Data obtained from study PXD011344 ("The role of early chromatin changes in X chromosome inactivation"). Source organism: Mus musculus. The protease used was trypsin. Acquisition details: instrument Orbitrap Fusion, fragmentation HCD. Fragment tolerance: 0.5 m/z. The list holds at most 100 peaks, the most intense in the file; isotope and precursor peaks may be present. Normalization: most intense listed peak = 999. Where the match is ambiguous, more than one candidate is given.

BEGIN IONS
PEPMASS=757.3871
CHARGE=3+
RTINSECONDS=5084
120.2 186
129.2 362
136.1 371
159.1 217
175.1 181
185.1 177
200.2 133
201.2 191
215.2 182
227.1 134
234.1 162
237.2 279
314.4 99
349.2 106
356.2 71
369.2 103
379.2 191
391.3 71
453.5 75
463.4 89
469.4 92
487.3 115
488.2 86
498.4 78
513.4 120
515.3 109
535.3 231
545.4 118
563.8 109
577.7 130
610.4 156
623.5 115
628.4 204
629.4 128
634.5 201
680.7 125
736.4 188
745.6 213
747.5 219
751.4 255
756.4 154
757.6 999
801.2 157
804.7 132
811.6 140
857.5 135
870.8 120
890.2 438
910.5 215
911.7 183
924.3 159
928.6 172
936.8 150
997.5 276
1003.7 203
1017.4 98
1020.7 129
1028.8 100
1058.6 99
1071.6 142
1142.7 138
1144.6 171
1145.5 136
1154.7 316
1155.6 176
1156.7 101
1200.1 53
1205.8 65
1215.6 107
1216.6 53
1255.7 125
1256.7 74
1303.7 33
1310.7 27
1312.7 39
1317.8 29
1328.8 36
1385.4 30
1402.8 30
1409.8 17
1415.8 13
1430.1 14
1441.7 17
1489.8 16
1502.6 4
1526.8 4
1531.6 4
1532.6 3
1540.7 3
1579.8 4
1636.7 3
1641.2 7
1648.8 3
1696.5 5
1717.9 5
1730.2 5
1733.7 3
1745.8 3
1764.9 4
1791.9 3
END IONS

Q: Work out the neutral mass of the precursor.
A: In daltons, 2269.139, from (m/z − 1.00728) × 3.

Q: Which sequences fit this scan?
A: ETFHGLKELAFSYLVWDSK
Posterior probability: 98%

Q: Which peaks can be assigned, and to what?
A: imm. F = 120.2, y1-H2O = 129.2, imm. Y = 136.1, imm. W = 159.1, y3(2+) = 175.1, y2 = 234.1, y3 = 349.2, a4 = 487.3, b4 = 515.3, y4 = 535.3, b10(2+) or y9-H2O(2+) = 563.8, b11-H2O(2+) = 628.4, y5 = 634.5, y6 = 747.5, precursor-H2O(3+) = 751.4, y7 = 910.5, y8 = 997.5, y17(2+) = 1020.7, y9 = 1144.6, y9 M+1 = 1145.5, y10 = 1215.6, y10 M+1 = 1216.6, b11-H2O = 1255.7, y11-H2O = 1310.7, y11 = 1328.8